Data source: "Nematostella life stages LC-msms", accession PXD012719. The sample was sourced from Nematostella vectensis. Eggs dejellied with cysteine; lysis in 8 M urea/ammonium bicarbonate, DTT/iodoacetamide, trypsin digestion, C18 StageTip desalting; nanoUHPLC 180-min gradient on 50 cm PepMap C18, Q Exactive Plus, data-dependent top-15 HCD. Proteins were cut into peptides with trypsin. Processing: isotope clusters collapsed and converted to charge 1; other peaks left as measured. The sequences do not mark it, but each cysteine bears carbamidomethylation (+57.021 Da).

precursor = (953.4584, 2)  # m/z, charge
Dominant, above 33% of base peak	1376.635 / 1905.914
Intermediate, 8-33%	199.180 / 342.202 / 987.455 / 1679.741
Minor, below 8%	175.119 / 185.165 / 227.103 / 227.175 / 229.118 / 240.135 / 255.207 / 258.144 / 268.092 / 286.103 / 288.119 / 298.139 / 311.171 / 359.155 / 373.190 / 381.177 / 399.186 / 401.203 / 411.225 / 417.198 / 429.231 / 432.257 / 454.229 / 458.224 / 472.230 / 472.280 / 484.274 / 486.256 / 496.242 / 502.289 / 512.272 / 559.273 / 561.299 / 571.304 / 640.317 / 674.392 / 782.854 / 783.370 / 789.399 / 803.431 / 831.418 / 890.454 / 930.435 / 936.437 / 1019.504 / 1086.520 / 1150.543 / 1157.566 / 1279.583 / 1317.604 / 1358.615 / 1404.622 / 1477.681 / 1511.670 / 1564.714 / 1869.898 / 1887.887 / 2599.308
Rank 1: LIDSTPEMESEIEKER
Estimated confidence: firm
Other possibilities: none found
Modifications: none; Elemental formula: C79H132N20O32S; Calculated monoisotopic mass: 1904.9037 Da; Error: -0.8 ppm; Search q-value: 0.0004; Organism: Nematostella vectensis; Precursor neutral mass: 1904.902 Da
Assignments: 175.12 -> y1 | 432.26 -> y3 | 561.30 -> y4 | 803.43 -> y6 | 890.45 -> y7 | 1019.50 -> y8 | 1150.54 -> y9 | 1279.58 -> y10 | 1376.64 -> y11 | 1477.68 -> y12 | 1564.71 -> y13 | 782.85 -> y13++ | 1679.74 -> y14 | 227.18 -> b2 | 342.20 -> b3 | 429.23 -> b4 | 1358.62 -> y11-H2O | 411.23 -> b4-H2O | 512.27 -> b5-H2O | 199.18 -> a2 | 1905.91 -> p | 227.10 -> internal PE | 229.12 -> internal ID | 240.14 -> internal EK-H2O | 258.14 -> internal EK | 417.20 -> internal IDST